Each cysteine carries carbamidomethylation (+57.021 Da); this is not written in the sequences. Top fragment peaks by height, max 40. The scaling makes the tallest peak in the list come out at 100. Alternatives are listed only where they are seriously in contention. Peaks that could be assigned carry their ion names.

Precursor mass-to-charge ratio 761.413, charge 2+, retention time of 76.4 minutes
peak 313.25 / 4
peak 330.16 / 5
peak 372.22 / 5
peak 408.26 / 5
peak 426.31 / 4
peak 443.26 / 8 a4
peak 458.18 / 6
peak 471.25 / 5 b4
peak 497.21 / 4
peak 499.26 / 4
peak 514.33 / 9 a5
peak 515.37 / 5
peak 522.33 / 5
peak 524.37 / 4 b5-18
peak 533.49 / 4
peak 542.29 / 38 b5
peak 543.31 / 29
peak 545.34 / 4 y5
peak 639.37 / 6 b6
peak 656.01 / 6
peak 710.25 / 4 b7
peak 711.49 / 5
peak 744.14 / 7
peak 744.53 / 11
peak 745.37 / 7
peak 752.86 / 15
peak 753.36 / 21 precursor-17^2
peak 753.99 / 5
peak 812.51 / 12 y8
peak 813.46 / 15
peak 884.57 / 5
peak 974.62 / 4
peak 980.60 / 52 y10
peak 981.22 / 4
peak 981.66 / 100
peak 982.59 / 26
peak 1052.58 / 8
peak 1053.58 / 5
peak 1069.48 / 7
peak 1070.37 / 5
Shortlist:
#1 VLEEAPAPAVDAALR | 90%
Modified residues: none; Elemental formula: C67H112N18O22; Theoretical neutral mass: 1520.8199 Da; Intensity explained: 34%; Cleavages seen: 5 of 14; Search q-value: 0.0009; Organism: Prymnesium parvum; Order not shown by the fragments: V1-E4, P8-V10, D11-R15

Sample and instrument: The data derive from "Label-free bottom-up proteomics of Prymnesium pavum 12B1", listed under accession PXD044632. Material from Prymnesium parvum was analysed. Sample conditions: strain: 12B1; material: lyophilized cell pellet; extract: tryptic peptides (urea/SDS lysate). Digestion of the proteins employed trypsin. Which instrument and fragmentation? Orbitrap Fusion and CID. The fragment scans are low resolution (about ±0.5 m/z).